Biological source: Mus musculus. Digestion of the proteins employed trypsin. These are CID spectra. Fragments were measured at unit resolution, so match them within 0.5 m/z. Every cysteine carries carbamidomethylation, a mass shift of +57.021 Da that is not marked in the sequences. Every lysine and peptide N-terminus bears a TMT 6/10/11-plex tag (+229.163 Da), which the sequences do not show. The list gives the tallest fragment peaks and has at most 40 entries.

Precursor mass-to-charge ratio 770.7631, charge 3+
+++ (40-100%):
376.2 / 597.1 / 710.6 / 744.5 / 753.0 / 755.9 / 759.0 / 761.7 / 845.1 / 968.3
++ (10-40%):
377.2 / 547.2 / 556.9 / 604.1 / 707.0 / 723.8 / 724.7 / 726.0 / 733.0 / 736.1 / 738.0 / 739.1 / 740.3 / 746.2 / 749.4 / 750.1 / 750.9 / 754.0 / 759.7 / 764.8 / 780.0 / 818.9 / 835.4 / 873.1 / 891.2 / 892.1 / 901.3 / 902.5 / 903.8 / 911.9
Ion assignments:
y(1)	376.2
y(3)	604.1
y(4)	733.0
y(6)	891.2
y(12)++	744.5
b(9)++	547.2
b(10)++	597.1
b(12)++	710.6
b(17)++	968.3
b(16)-H2O++	902.5
parent-H2O+++	764.8
y(1) iso1	377.2
First choice: AGVAFFEAAVQVGTEDLK
Assignment confidence: probable, 90%
Runners-up: -
Calculated monoisotopic mass: 2309.2673 Da; Error: +0.1 ppm; Intensity explained: 33%; Bond coverage: 7 of 17; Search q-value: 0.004; Protein match: G-protein-signaling modulator 1 (Gpsm1, Q6IR34); Location: 46-63; Taxon: Mus musculus; Stretches of unproven order: A1-F6, E7-A9, Q11-V12, G13-T14, D16-L17